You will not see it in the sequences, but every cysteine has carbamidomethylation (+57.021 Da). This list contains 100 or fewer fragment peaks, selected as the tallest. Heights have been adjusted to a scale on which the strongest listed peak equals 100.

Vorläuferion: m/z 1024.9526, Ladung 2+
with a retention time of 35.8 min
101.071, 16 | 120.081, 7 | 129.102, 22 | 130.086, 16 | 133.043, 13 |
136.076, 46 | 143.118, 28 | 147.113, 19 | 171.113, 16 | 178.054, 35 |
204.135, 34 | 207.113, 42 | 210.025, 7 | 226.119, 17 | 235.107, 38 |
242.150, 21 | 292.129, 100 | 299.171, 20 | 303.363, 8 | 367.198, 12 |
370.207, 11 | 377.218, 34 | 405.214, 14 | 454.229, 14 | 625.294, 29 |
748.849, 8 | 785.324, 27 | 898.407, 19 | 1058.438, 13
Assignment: YAGLQASNWCLCGNSYGK (secure, 99%)
Modifications: only the fixed ones
Chemical formula: C88H129N25O28S2
Monoisotopic mass: 2047.8880 Da
Mass error: +1.3 ppm
Intensity explained: 88%
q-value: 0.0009
Ions assigned: 101.071 = immonium Q; 129.102 = y1-H2O; 130.086 = y1-NH3; 133.043 = immonium C(cam); 136.076 = immonium Y; 143.118 = GL-CO internal; 147.113 = y1; 171.113 = GL internal; 204.135 = y2; 207.113 = a2; 235.107 = b2; 242.150 = LQ internal; 292.129 = b3; 299.171 = GLQ internal; 367.198 = y3; 370.207 = AGLQ internal; 377.218 = a4; 405.214 = b4; 454.229 = y4; 625.294 = y6; 785.324 = y7; 898.407 = y8; 1058.438 = y9

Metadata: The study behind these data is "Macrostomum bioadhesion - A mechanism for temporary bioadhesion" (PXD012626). Organism: Macrostomum lignano. Experimental condition: strain: DV1; material: adhesive footprints. Proteins were digested with trypsin. For these measurements the instrument was Q Exactive and fragmentation was done by HCD.